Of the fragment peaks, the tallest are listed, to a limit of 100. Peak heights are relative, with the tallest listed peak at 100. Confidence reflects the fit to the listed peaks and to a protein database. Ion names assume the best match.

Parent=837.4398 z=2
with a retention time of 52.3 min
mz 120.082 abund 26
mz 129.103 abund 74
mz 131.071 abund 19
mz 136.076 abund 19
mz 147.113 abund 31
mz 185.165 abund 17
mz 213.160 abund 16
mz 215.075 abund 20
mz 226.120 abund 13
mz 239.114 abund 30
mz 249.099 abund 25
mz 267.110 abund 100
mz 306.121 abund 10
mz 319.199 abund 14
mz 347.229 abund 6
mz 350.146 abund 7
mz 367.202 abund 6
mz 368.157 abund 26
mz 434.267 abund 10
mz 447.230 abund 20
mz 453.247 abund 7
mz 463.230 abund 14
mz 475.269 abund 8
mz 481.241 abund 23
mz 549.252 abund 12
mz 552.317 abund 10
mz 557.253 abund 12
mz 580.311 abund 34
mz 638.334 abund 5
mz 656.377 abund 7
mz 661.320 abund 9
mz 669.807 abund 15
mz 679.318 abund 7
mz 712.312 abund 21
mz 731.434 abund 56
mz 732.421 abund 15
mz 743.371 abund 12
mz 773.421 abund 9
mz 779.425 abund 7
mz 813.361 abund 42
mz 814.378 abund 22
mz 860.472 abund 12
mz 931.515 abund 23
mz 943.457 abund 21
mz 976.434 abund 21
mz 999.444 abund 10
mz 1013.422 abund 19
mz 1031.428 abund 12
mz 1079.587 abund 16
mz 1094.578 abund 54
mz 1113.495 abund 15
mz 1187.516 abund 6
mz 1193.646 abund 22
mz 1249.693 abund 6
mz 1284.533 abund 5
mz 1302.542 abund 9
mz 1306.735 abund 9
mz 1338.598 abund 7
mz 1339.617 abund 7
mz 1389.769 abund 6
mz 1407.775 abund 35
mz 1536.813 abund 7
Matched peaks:
mz,ion
147.11,y1 +K
347.23,y3 +SL
434.27,y4 +S
731.43,y7 +PSI
860.47,y8 +E
931.52,y9 +A
1094.58,y10 +Y
1193.65,y11 +V
1306.74,y12 +L
1407.78,y13 +T
1536.81,y14 +E
267.11,b2 +HE
368.16,b3 +T
481.24,b4 +L
580.31,b5 +V
743.37,b6 +Y
943.46,b8 +AE
129.10,y1-H2O
1389.77,y13-H2O
249.10,b2-H2O
350.15,b3-H2O
463.23,b4-H2O
239.11,a2
453.25,a4
552.32,a5
185.17,int. LV-CO
213.16,int. LV
136.08,Imm-Y
Call: HETLVYAEPSISSLK
Probability correct: 0.99
Next best: none
Elemental formula: C75H120N18O25; Theoretical neutral mass: 1672.8672 Da; Error: -1.3 ppm; Intensity explained: 61%; Bonds covered: 11 of 14; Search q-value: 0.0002; Neutral mass: 1672.865 Da

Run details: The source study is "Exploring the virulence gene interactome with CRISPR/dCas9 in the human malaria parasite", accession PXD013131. Species of origin: Plasmodium falciparum 3D7. The sample: strain: 3D7. Proteins were subjected to digestion with trypsin. These are HCD spectra acquired on Q Exactive HF-X.